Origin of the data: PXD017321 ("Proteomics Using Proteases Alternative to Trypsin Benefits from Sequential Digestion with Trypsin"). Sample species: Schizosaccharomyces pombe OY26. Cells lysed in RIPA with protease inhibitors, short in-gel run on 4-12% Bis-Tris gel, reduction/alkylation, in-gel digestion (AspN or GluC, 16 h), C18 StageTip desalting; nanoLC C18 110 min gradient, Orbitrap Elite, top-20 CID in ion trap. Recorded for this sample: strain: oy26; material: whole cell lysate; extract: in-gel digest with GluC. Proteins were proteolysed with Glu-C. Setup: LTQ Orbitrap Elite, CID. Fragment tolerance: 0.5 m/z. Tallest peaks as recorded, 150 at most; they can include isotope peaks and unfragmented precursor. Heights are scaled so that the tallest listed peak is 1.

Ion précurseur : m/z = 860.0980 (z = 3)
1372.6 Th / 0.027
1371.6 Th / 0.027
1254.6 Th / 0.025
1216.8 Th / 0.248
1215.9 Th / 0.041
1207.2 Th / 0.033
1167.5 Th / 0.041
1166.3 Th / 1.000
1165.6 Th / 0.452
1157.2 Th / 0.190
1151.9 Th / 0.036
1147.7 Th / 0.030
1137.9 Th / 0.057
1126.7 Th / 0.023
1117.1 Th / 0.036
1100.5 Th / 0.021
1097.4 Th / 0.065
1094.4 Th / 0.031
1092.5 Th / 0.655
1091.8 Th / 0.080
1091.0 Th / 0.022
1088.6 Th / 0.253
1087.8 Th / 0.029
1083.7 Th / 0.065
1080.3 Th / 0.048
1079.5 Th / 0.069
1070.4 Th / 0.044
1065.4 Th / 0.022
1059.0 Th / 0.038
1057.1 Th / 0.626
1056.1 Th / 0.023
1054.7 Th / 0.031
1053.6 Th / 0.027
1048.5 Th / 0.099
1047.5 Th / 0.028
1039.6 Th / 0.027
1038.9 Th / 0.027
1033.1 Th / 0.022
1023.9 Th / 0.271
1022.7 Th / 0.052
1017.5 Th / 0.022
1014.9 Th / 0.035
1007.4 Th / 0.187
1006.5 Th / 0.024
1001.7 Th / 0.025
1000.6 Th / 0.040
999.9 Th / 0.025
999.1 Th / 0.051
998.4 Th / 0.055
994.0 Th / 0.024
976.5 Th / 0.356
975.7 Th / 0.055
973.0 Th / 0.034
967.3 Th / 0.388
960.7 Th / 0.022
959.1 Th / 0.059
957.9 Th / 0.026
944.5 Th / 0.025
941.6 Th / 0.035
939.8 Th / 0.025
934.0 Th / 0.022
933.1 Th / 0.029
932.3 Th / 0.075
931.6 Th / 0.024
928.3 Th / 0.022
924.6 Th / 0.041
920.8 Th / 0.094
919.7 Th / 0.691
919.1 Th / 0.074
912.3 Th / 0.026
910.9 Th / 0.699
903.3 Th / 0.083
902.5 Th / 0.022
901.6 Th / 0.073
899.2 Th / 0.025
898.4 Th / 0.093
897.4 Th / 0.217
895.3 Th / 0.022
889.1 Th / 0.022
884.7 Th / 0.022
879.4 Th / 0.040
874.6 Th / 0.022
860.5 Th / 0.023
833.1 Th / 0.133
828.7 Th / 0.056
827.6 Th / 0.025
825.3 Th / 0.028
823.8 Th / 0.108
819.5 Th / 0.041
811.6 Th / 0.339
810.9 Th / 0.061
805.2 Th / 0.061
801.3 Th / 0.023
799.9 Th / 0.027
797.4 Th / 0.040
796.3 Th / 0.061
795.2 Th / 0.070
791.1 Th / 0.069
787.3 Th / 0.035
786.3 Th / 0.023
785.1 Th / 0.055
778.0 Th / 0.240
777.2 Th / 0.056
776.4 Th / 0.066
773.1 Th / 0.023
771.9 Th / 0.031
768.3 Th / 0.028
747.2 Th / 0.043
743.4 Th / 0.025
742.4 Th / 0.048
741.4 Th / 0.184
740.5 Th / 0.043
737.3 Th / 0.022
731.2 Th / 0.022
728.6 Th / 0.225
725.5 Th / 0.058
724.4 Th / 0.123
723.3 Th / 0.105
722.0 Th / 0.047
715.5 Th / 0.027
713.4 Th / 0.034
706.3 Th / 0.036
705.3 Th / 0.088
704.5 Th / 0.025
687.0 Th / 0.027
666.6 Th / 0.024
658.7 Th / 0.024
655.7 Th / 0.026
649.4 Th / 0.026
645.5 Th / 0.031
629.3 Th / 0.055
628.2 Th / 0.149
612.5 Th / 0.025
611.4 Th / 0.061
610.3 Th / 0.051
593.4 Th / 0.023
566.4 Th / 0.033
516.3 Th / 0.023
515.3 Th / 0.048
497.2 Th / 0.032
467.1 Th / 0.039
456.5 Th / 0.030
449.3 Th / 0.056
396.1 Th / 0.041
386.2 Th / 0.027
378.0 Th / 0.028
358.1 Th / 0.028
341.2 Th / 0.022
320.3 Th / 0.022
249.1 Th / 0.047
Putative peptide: TANVEIIPNDQGARTTPSFVAFTE - 99%
Calculated monoisotopic mass: 2577.2711 Da
Precursor error: +0.4 ppm
Share of listed intensity explained: 30%
Backbone bonds with an ion: 9 of 23
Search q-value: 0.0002
Protein: Ribosome-associated molecular chaperone sks2 (sks2, Q10284)
Protein positions: 25-48
Taxon: Schizosaccharomyces pombe
Observed mass: 2577.272 Da
Order taken from the database: T1-V4, P8-T16, P17-F19, T23-E24
Identified fragments:
ion	m/z
y2	249.1
b4	386.2
y3	396.1
y4	467.1
b5	515.3
b6	628.2
b6+i	629.3
b7-H2O	723.3
b7-NH3	724.4
b7-NH3+i	725.5
b7	741.4
b7+i	742.4
y8	897.4
y8+i	898.4
y17^2	919.7
y18^2	976.5
b19^2	1007.4
y19-H2O^2 or y19-NH3^2	1023.9
b21^2	1092.5
b22^2	1165.6